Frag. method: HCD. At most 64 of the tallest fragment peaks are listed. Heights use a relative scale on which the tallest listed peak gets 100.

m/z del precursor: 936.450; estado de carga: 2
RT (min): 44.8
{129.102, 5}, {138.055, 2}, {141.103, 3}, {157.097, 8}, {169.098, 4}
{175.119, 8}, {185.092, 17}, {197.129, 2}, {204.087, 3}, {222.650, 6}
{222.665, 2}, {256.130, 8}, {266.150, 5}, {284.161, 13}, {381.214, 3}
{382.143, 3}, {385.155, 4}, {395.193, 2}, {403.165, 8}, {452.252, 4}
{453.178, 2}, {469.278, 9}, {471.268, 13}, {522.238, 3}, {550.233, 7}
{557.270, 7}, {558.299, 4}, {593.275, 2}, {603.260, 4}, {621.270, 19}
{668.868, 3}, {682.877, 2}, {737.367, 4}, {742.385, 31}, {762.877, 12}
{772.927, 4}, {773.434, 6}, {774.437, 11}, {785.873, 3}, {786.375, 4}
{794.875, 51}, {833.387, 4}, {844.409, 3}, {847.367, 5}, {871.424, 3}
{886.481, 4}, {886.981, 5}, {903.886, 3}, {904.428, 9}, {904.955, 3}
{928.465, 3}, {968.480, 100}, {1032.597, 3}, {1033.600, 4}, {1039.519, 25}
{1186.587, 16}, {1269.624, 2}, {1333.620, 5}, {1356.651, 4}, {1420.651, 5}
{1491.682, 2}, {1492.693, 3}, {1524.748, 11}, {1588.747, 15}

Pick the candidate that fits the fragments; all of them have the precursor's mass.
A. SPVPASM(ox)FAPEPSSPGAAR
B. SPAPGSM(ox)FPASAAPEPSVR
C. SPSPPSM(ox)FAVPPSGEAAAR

The answer is SPVPASM(ox)FAPEPSSPGAAR, option A.

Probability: 0.99
Peak annotations: 141.10 (PA-CO internal), 157.10 (a2), 169.10 (PA internal), 175.12 (y1), 185.09 (b2), 197.13 (PV internal), 256.13 (PAS internal), 266.15 (b3-H2O), 284.16 (b3), 381.21 (b4), 382.14 (SM(ox)F internal), 395.19 (APEP internal), 403.17 (PASM(ox) internal), 452.25 (b5), 453.18 (ASM(ox)F internal), 471.27 (y5), 550.23 (PASM(ox)F internal), 558.30 (y6), 621.27 (PASM(ox)FA internal), 742.39 (y8), 762.88 (y16-CH4SO²⁺), 785.87 (y16-H2O²⁺), 786.38 (y16-H2O²⁺+i), 794.88 (y16²⁺), 833.39 (b8), 844.41 (y17²⁺), 871.42 (y9), 904.43 (b9), 968.48 (y10), 1039.52 (y11), 1186.59 (y12), 1269.62 (y13-CH4SO), 1333.62 (y13), 1356.65 (y14-CH4SO), 1420.65 (y14), 1491.68 (y15), 1524.75 (y16-CH4SO), 1588.75 (y16)